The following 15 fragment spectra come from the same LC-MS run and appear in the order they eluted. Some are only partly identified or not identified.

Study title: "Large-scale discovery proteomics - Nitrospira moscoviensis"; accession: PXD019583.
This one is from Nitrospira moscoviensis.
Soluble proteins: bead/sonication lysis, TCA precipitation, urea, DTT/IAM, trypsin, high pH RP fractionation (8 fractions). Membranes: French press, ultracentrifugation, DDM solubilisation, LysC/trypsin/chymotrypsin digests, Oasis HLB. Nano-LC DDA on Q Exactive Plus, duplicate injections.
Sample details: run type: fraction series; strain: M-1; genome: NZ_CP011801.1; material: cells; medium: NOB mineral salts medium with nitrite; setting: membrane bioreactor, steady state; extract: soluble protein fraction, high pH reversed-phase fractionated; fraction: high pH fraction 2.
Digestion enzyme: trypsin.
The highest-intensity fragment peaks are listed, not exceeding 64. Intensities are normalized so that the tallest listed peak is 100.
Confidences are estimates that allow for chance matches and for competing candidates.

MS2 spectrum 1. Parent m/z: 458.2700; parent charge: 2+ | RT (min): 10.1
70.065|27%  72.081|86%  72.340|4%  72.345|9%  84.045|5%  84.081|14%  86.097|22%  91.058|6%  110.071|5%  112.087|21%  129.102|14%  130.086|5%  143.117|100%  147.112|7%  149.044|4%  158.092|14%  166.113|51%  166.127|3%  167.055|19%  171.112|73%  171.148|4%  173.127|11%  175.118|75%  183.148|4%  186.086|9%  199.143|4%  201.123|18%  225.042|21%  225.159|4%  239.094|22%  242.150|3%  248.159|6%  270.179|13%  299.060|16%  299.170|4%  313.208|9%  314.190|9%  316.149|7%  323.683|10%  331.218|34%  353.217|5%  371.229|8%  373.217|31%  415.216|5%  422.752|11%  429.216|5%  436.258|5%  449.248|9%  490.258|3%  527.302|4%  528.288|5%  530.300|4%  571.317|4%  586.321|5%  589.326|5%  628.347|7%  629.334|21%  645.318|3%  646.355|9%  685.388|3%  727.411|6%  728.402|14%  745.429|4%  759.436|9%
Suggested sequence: AVVTVDRR
P(correct): 0.99
Other contenders: -
Measured neutral mass: 914.525 Da
Assigned peaks:
immonium V	72.081
immonium R-NH3	112.087
a2	143.117
y1-NH3	158.092
b2	171.112
int. VV-CO	171.148
int. VT-CO	173.127
y1	175.118
int. VV	199.143
int. VT	201.123
b3	270.179
y2-H2O	313.208
y2-NH3	314.190
int. TVD	316.149
y5++	323.683
y2	331.218
b4-H2O	353.217
b4	371.229
y6++	373.217
int. VTVD	415.216
y7++	422.752
y3-NH3	429.216
y4-H2O	527.302
y4-NH3	528.288
y5-H2O	628.347
y5-NH3	629.334
y5	646.355
y6-H2O	727.411
y6-NH3	728.402
y6	745.429

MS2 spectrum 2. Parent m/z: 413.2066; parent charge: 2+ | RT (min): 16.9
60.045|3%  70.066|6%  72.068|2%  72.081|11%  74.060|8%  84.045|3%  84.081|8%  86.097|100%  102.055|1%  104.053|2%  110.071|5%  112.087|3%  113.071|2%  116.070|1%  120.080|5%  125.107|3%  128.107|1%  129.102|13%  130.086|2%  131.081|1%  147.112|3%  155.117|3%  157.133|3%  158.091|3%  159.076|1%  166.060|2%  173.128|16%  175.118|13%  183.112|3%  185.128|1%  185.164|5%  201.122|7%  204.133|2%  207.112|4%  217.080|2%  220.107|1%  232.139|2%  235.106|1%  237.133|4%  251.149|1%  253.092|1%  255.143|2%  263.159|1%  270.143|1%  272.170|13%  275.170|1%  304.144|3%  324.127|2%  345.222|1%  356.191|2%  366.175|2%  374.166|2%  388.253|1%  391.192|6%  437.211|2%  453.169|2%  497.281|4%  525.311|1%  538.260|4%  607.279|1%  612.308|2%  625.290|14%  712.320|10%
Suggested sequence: LSSFSER
P(correct): 0.99
Other contenders: -
Measured neutral mass: 824.399 Da
Assigned peaks:
immonium S	60.045
immonium E-H2O	84.045
immonium L/I	86.097
immonium E	102.055
immonium R-NH3	112.087
immonium F	120.080
y1-NH3	158.091
a2	173.128
y1	175.118
b2-H2O	183.112
b2	201.122
int. SF-CO	207.112
int. SE	217.080
int. SF	235.106
b3-H2O	270.143
y5-H2O++	304.144
y3-NH3	374.166
y3	391.192
y4	538.260
y5-H2O	607.279
y5	625.290
y6	712.320

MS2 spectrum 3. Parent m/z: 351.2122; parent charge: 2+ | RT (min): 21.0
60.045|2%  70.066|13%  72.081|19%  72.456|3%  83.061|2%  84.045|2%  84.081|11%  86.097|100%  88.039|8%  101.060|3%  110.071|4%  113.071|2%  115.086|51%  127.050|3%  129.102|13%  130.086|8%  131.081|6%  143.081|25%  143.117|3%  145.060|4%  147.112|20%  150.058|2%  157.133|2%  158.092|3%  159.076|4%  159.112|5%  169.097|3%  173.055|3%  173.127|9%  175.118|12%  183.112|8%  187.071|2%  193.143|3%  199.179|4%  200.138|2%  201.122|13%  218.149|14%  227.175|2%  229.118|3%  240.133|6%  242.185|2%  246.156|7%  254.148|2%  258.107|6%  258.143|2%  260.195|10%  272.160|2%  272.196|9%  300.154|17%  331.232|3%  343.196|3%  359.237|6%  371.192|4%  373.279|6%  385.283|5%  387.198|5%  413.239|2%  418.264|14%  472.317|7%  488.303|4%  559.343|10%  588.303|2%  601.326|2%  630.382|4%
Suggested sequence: AAADLLK
P(correct): 0.90
Other contenders: -
Measured neutral mass: 700.410 Da
Assigned peaks:
immonium K-NH3	84.081
immonium L/I	86.097
immonium D	88.039
a2	115.086
y1-H2O	129.102
y1-NH3	130.086
b2	143.081
y1	147.112
int. AD-CO	159.076
int. AD	187.071
int. LL-CO	199.179
int. DL-CO	201.122
int. LL	227.175
int. DL	229.118
y2-H2O	242.185
int. AAD	258.107
y2	260.195
int. ADL	300.154
int. AADL	371.192
y3	373.279
int. ADLL	413.239
y4	488.303
y5	559.343
y6	630.382

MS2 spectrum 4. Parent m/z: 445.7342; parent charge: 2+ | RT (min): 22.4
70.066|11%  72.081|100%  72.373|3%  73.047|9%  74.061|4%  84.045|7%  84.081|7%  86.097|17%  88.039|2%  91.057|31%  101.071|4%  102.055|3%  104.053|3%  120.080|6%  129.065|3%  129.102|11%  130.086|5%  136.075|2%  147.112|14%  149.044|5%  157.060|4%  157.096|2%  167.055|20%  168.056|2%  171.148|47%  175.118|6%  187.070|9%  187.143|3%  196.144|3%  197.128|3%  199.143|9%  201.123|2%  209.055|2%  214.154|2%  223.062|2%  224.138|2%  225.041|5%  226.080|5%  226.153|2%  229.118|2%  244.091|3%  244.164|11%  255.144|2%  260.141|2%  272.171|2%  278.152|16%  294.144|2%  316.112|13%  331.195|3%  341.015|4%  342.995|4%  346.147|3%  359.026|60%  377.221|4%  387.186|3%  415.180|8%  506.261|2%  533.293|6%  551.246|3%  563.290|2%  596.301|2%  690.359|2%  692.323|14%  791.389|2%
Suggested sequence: VVGEEVMK
P(correct): 0.99
Other contenders: -
Measured neutral mass: 889.454 Da
Assigned peaks:
immonium V	72.081
immonium E-H2O	84.045
immonium K-NH3	84.081
immonium E	102.055
immonium M	104.053
y1-H2O	129.102
y1-NH3	130.086
y1	147.112
a2	171.148
b2	199.143
y2-H2O	260.141
y2	278.152
int. GEE	316.112
y3	377.221
int. VGEE	415.180
y4	506.261
y6	692.323
y7	791.389

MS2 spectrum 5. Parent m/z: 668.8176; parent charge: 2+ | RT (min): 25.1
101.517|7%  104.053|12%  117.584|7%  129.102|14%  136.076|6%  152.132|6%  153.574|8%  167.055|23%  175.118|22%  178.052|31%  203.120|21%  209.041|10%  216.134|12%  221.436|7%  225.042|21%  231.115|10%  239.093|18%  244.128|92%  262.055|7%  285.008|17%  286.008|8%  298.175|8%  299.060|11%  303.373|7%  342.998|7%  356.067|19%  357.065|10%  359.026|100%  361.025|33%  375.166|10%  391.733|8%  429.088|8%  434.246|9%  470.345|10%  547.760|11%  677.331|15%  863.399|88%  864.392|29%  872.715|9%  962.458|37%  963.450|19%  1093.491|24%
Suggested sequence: SGVMVGENEMKR
P(correct): 0.90
Other contenders: -
Measured neutral mass: 1335.621 Da
Assigned peaks:
immonium M	104.053
y1	175.118
a3	216.134
b3	244.128
b4	375.166
y3	434.246
y5	677.331
y7	863.399
y8	962.458
y9	1093.491

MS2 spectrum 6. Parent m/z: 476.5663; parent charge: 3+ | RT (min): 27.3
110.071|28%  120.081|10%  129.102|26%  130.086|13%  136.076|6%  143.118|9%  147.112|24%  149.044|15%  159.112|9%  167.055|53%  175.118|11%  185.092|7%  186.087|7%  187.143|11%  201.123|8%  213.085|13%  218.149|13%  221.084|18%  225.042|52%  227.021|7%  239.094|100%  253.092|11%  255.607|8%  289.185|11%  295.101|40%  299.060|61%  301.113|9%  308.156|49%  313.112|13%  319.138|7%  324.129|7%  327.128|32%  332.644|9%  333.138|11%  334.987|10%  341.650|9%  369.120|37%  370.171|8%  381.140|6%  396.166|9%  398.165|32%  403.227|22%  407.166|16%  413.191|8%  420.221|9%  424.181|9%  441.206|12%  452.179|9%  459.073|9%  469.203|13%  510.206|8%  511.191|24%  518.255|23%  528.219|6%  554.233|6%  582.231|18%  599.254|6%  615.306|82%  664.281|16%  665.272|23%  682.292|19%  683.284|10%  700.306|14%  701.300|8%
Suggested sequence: QFHDATLPDNAAK
P(correct): 0.99
Other contenders: -
Measured neutral mass: 1426.677 Da
Assigned peaks:
immonium H	110.071
immonium F	120.081
y1-H2O	129.102
y1-NH3	130.086
y1	147.112
y2-NH3	201.123
y2	218.149
b4-H2O++	255.607
y3	289.185
int. DNA	301.113
y6++	308.156
int. HDA	324.129
int. PDN	327.128
b6-H2O++	341.650
b3-NH3	396.166
int. PDNA	398.165
y4	403.227
b3	413.191
int. PDNAA	469.203
b4-H2O	510.206
b4-NH3	511.191
y5	518.255
b4	528.219
b5-NH3	582.231
b5	599.254
y6	615.306
b6-H2O	682.292
b6	700.306

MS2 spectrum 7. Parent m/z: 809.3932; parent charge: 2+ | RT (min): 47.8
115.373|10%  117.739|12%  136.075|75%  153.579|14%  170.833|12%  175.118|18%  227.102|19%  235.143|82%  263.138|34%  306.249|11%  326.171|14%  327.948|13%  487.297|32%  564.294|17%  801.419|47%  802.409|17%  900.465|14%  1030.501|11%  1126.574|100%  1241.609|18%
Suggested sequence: YVNDPEVAQDVAAAR
P(correct): 0.90
Other contenders: -
Measured neutral mass: 1616.772 Da
Assigned peaks:
immonium Y	136.075
y1	175.118
int. PE	227.102
a2	235.143
b2	263.138
int. PEV	326.171
y5	487.297
y8	801.419
y11	1126.574
y12	1241.609

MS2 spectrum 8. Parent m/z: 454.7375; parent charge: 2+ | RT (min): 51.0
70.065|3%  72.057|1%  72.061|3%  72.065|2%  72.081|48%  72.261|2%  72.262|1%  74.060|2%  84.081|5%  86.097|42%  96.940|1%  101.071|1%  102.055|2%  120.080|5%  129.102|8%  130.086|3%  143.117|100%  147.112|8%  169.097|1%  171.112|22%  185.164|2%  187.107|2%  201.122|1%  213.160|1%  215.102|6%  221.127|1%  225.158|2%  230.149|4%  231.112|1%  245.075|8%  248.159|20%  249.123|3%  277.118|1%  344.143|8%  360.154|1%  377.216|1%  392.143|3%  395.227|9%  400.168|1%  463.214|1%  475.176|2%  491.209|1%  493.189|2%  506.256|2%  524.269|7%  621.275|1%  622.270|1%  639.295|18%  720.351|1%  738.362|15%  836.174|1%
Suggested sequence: GLVDEFTK
P(correct): 0.99
Other contenders: -
Measured neutral mass: 907.460 Da
Assigned peaks:
immonium V	72.081
immonium T	74.060
immonium K-NH3	84.081
immonium L/I	86.097
immonium E	102.055
immonium F	120.080
y1-H2O	129.102
y1-NH3	130.086
a2	143.117
y1	147.112
b2	171.112
int. LV-CO	185.164
int. VD-CO	187.107
int. LV	213.160
int. VD	215.102
int. FT-CO	221.127
y2-H2O	230.149
int. FT-H2O	231.112
int. DE	245.075
y2	248.159
int. FT	249.123
int. EF	277.118
int. VDE	344.143
y3-H2O	377.216
int. DEF	392.143
y3	395.227
int. VDEF	491.209
int. DEFT	493.189
y4-H2O	506.256
y4	524.269
y5-NH3	622.270
y5	639.295
y6-H2O	720.351
y6	738.362

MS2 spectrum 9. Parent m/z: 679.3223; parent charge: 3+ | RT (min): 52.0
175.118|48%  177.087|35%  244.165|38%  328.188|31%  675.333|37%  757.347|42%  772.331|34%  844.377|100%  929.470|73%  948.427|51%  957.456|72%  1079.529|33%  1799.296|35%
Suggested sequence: DGRIEADSLPPIGAHAGDSSA
P(correct): 0.90
Other contenders: -
Measured neutral mass: 2034.945 Da
Assigned peaks:
y2	177.087
b7	757.347
y9	772.331
b8	844.377
a9	929.470
b9	957.456
y12	1079.529

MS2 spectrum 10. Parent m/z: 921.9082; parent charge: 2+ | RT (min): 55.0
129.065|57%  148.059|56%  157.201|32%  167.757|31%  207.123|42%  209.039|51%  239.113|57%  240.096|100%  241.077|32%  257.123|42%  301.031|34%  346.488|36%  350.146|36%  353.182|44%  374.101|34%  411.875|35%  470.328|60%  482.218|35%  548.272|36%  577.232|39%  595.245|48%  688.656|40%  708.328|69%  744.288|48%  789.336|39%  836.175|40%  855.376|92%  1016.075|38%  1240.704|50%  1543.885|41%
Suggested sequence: QQLEDM(ox)LNPHDSSALE
P(correct): 0.60
Other contenders: -
Measured neutral mass: 1841.802 Da
Assigned peaks:
y1	148.059
b2-H2O	239.113
b2-NH3	240.096
b2	257.123
int. PHD	350.146
b3-NH3	353.182
b4-NH3	482.218
int. PHDSSA	595.245
b6-NH3	744.288
y8	855.376

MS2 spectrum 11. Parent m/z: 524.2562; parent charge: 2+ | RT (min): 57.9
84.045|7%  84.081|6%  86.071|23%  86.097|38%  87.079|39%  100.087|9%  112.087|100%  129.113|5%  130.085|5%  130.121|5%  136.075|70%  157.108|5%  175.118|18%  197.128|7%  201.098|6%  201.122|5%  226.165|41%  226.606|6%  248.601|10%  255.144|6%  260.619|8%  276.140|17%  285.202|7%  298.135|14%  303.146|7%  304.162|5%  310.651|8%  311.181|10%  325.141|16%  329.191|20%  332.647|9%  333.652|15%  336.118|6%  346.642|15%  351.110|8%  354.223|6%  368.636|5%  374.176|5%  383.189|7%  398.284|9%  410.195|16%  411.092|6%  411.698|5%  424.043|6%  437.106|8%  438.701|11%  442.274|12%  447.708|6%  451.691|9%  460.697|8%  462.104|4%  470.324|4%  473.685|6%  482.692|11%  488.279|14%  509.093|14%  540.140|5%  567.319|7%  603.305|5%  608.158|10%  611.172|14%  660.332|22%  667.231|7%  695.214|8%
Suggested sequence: (pyro)-QLYGDAIER
P(correct): 0.99
Other contenders: -
Measured neutral mass: 1046.498 Da
Assigned peaks:
a1	84.045
immonium L/I	86.097
immonium R-NH3	112.087
immonium R	129.113
immonium Y	136.075
y1-H2O	157.108
y1	175.118
a2	197.128
y2	304.162
int. YGD	336.118
y4	488.279
y5	603.305
y6	660.332

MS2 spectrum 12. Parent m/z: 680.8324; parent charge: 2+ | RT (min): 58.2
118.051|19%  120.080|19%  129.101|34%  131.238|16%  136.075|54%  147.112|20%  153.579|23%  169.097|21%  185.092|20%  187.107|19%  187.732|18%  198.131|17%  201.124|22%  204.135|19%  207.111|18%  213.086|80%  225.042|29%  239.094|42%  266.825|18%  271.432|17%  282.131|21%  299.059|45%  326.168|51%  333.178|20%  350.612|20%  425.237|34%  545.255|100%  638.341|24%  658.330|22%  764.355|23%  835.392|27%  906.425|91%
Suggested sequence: YDPDLVIPDEGK
P(correct): 0.90
Other contenders: -
Measured neutral mass: 1359.650 Da
Assigned peaks:
y1-H2O	129.101
immonium Y	136.075
y1	147.112
y2-NH3	187.107
y2	204.135
int. PDL	326.168
y3	333.178
int. PDLV	425.237
y5	545.255
y6	658.330

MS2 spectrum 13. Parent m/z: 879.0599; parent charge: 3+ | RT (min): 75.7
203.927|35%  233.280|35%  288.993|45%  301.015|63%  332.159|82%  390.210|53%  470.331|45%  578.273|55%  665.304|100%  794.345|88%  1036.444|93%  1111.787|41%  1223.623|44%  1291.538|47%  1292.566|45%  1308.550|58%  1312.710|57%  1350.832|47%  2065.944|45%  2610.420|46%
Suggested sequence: FTTIMLDNEVYGNTGGQESGMTNR
P(correct): 0.90
Other contenders: -
Measured neutral mass: 2634.158 Da
Assigned peaks:
b3-H2O	332.159
y3	390.210
y5	578.273
y6	665.304
y7	794.345
y10	1036.444
y13-NH3	1291.538
y13	1308.550

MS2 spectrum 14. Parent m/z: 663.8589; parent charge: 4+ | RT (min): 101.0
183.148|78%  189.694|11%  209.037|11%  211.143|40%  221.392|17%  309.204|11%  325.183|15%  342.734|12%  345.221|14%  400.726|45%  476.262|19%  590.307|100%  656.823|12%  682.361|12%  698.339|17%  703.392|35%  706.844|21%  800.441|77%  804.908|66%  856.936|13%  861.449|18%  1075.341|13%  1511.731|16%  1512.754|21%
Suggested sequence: IPPYGTALLMTHETLTIPINMIGR
P(correct): 0.90
Other contenders: -
Measured neutral mass: 2651.406 Da
Assigned peaks:
a2	183.148
b2	211.143
int. PIN	325.183
y3	345.221
y7++	400.726
y4	476.262
y5	590.307
b7-H2O	682.361
y6	703.392
y7	800.441
b16-H2O++	861.449

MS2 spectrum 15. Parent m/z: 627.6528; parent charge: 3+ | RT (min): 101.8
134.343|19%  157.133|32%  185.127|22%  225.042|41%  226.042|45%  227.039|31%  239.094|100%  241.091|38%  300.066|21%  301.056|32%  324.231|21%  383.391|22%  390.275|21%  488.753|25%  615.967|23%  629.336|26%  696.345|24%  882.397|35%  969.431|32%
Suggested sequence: ALAELMLAVSGESVTMMK
P(correct): 0.90
Other contenders: -
Measured neutral mass: 1879.937 Da
Assigned peaks:
a2	157.133
b2	185.127
b6	629.336
y6	696.345
y8	882.397
y9	969.431